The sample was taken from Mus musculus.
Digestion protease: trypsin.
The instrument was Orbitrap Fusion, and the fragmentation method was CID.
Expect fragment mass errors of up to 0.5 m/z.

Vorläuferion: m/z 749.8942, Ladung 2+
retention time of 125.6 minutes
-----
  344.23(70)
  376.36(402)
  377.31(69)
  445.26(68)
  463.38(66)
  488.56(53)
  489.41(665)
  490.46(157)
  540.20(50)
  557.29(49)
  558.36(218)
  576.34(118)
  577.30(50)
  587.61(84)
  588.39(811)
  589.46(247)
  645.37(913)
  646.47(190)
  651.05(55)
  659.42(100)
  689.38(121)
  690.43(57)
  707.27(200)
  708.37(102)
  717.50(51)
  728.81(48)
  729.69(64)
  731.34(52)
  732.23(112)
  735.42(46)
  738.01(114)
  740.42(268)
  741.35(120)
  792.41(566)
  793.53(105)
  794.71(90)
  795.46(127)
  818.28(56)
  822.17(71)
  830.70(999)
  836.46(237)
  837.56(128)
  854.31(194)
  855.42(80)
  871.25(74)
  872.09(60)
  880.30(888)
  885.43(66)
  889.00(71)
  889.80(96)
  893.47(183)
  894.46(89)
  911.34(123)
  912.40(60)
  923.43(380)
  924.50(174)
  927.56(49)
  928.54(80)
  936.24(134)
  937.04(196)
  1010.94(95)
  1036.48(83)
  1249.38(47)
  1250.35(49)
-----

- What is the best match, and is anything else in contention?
  TPYTIMFGPDK(+229.16) (confidence 0.99)

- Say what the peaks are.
  645.37 -> y4, 588.39 -> y3, 792.41 -> y5, 376.36 -> y1, 923.43 -> y6, 589.46 -> y3 13C, 707.27 -> b6, 854.31 -> b7, 646.47 -> y4 13C, 893.47 -> b8-H2O, 924.50 -> y6 13C, 911.34 -> b8, 689.38 -> b6-H2O, 576.34 -> b5, 793.53 -> y5 13C, 708.37 -> b6 13C, 894.46 -> b8-H2O 13C, 1036.48 -> y7, 855.42 -> b7 13C, 344.23 -> b3-H2O, 377.31 -> y1 13C, 445.26 -> b4-H2O, 912.40 -> b8 13C, 690.43 -> b6-H2O 13C, 651.05 -> y9^2+, 577.30 -> b5 13C

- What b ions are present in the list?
  b5, b6, b7 and b8.

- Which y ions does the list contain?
  y1, y3, y4, y5, y6, y7 and y9.

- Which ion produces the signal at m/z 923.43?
  The signal at m/z 923.43 corresponds to y6, namely the last 6 residues (MFGPDK), charge 1+.

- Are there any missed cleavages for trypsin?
  No, none.